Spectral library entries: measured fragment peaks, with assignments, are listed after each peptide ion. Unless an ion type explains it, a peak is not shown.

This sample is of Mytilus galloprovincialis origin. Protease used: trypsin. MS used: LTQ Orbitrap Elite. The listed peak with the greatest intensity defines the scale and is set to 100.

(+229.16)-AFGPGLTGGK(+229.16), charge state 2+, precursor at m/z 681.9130
120.080 7 immonium F
212.103 5 internal-GPG
230.170 100 intact tag
268.165 2 internal-PGL
273.212 31 a(1)
301.207 52 b(1)
376.276 8 y(1)
420.280 14 a(2)
426.235 4 internal-PGLTG
433.297 7 y(2)
448.275 17 b(2)
490.320 24 y(3)
505.297 23 b(3)
573.352 3 y(4)-H2O
591.367 37 y(4)
631.375 5 a(5)
659.370 22 b(5)
744.459 16 a(6)
761.478 12 y(6)
772.454 9 b(6)
858.525 26 y(7)
915.541 20 y(8)
987.544 4 b(9)
1062.615 18 y(9)
Est. probability: 99%

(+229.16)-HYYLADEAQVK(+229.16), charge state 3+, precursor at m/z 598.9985
101.071 14 immonium Q
102.055 13 immonium E
110.071 31 immonium H
136.076 84 immonium Y
230.170 100 intact tag
339.234 14 a(1)
367.229 40 b(1)
376.275 82 y(1)
475.345 33 y(2)
530.292 52 b(2)
586.380 13 y(3)-NH3
603.404 16 y(3)
665.360 12 a(3)
674.438 18 y(4)
693.355 49 b(3)
806.437 18 b(4)
Est. probability: 99%

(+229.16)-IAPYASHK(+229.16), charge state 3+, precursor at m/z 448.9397
110.071 49 immonium H
136.076 3 immonium Y
230.170 65 intact tag
257.171 6 y(2)++
315.259 15 a(1)
332.159 2 internal-APY
343.255 36 b(1)
376.275 53 y(1)
386.295 7 a(2)
414.291 100 b(2)
511.341 3 b(3)
513.333 16 y(2)
600.367 13 y(3)
646.413 24 a(4)
671.405 8 y(4)
674.407 27 b(4)
717.448 4 a(5)
745.444 7 b(5)
Est. probability: 99%

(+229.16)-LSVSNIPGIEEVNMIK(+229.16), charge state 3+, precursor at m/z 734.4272
230.171 30 intact tag
268.167 9 internal-IPG
376.275 39 y(1)
397.209 13 internal-PGIE
430.288 10 b(2)
489.360 37 y(2)
529.356 19 b(3)
616.392 23 b(4)
702.433 21 a(5)
730.431 100 b(5)
815.516 19 a(6)
833.511 14 y(5)
843.515 21 b(6)
Est. probability: 99%

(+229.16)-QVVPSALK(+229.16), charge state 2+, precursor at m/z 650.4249
230.170 77 intact tag
256.129 7 internal-PSA
330.233 26 a(1)
358.229 76 b(1)
369.211 6 internal-PSAL
376.275 34 y(1)
429.302 19 a(2)
457.296 72 b(2)
489.360 4 y(2)
528.372 13 a(3)
556.364 42 b(3)
560.394 14 y(3)
647.426 11 y(4)
744.482 100 y(5)
843.548 8 y(6)
Est. probability: 99%